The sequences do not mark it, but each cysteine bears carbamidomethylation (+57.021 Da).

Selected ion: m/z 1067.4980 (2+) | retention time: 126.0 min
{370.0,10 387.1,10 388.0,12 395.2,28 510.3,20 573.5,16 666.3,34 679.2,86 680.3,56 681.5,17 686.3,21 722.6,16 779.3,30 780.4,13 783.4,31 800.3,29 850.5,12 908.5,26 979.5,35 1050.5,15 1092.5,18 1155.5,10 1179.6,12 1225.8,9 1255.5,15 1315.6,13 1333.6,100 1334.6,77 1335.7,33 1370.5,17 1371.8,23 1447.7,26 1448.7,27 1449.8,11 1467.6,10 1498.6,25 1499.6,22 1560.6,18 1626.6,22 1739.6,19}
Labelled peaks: 395.2 y3+, 850.5 y7+, 979.5 y8+, 1092.5 y9+, 1255.5 y10+, 1370.5 y11+, 1498.6 y13+, 1626.6 y14+, 1155.5 b11+, 1739.6 b16+, 1499.6 y13+ isotope
Match: AMAYAQGADYLEQDLVM[Oxidation]TK (prob. 99%)
Calculated mass: 2132.9758 Da | Precursor mass error: +2.6 ppm | Bonds covered: 8 of 18 | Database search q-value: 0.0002 | Protein: Glycerophosphodiester phosphodiesterase, periplasmic (glpQ, P09394) | Protein positions: 52-70 | Species: Escherichia coli | Observed mass: 2132.981 Da

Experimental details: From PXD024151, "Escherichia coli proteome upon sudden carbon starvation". Sampled organism(s): Escherichia coli. Conditions of this sample: material: cells. Digest: trypsin. Instrument: LTQ Orbitrap Elite (fragmentation by CID). Fragment tolerance: 0.5 m/z.